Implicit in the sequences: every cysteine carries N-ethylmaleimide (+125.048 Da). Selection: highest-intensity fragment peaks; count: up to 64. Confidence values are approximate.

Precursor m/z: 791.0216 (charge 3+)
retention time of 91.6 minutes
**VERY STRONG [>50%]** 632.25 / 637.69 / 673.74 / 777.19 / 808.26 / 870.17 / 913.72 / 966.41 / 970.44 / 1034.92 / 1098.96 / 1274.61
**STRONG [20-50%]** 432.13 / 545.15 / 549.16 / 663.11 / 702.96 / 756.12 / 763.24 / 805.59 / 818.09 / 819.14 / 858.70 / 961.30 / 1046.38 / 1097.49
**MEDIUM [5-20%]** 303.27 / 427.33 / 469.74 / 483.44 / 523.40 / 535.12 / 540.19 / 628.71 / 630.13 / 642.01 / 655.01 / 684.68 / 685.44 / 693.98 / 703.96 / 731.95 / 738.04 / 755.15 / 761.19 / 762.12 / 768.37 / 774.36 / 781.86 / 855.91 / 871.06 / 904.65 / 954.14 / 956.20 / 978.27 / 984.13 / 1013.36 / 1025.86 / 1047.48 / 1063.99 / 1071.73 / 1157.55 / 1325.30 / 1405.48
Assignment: AFEHGITPIMCCGESLEQR (confidence 99%)
Elemental formula: C101H155N27O33S3; Theoretical neutral mass: 2370.0443 Da; Mass error: -0.5 ppm; Bond coverage: 13 of 18; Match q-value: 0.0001; Residues the ladder does not order: A1-I6
Fragment annotation: y_3 432.13; y_4 545.15; y_5 632.25; y_6 761.19; y_8 1046.38; y_9^2 637.69; y_10 1405.48; y_10^2 702.96; y_12^2 808.26; y_13^2 858.70; b_8^2 427.33; b_9 966.41; b_10 1097.49; b_10^2 549.16; b_11^2 663.11; b_12^2 777.19; b_13^2 805.59; b_14^2 870.17; b_15^2 913.72; b_16^2 970.44; b_17^2 1034.92; b_18^2 1098.96; y_9-H2O^2 628.71; b_10-H2O^2 540.19; b_12-H2O^2 768.37; b_16-H2O^2 961.30; b_17-H2O^2 1025.86; y_6 M+1 762.12; y_8 M+1 1047.48

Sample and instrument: The sample was digested using trypsin. Measured on Orbitrap Fusion Lumos (CID). The fragment scans are low resolution (about ±0.5 m/z).